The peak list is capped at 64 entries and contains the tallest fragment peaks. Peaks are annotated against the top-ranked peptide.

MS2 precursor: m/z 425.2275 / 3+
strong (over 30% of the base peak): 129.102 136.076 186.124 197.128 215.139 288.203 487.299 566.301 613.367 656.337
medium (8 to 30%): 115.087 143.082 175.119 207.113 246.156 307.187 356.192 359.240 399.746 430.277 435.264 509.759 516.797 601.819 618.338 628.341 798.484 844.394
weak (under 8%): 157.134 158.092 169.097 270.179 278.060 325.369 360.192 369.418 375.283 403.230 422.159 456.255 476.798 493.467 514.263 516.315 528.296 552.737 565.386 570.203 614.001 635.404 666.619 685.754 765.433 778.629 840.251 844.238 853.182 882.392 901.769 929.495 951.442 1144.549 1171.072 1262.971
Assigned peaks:
115.087 → a2+
143.082 → b2+
158.092 → y1-NH3+
175.119 → y1+
246.156 → y2+
359.240 → y3+
430.277 → y4+
456.255 → internal ALRD
487.299 → y5+
509.759 → y9++
514.263 → internal LRDE
566.301 → y10++
601.819 → y11++
618.338 → y6+
628.341 → a6+
656.337 → b6+
844.394 → b8+
ID: AALRDEMGALAR (prob. 99%)
Mass error: -0.1 ppm
Share of listed intensity explained: 33%
Bond coverage: 9 of 11
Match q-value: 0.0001
Protein: Alanine--tRNA ligase (CHLRE_02g143200v5, A0A2K3E3Y9)
Taxon: Chlamydomonas reinhardtii
Precursor neutral mass: 1272.661 Da

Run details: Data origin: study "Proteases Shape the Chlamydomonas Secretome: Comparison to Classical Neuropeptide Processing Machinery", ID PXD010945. The sample originates from Chlamydomonas reinhardtii. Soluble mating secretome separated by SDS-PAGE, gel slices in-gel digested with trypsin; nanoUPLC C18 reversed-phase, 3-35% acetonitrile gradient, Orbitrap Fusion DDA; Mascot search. Sample conditions: material: soluble secretome of mating gametes; extract: SDS-PAGE gel slice, tryptic digest. Digest: trypsin. Instrument of acquisition: Orbitrap Fusion.